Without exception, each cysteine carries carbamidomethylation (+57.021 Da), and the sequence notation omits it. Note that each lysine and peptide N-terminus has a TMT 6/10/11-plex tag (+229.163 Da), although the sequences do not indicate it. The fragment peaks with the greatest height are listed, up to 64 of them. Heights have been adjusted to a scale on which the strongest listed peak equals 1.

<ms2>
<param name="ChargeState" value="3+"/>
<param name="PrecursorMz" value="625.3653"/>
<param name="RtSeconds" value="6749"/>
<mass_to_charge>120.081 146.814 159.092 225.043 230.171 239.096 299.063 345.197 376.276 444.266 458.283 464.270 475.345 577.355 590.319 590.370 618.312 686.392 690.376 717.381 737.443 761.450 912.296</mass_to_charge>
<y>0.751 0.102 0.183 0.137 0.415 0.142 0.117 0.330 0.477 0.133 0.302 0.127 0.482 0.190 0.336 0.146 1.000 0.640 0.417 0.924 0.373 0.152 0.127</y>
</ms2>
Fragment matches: 376.276 y1 +K, 475.345 y2 +V, 590.370 y3 +D, 737.443 y4 +F, 345.197 b1 +D, 458.283 b2 +I, 618.312 b3 +C, 717.381 b4 +V, 590.319 a3, 120.081 Imm-F, 230.171 tag ion
Putative peptide: DICVPPLLFDVK 0.99
Modified residues: only the fixed ones | Theoretical neutral mass: 1873.0789 Da | Backbone bonds with an ion: 8 of 11 | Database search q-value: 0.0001 | Measured neutral mass: 1873.074 Da | Order not fixed by the main ion series: P5-L8

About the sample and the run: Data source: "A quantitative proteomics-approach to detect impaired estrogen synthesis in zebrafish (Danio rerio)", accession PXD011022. Sample: Danio rerio. Conditions of this sample: material: liver; time: 21 days exposure. The enzyme used for digestion was trypsin. Data acquired on Q Exactive.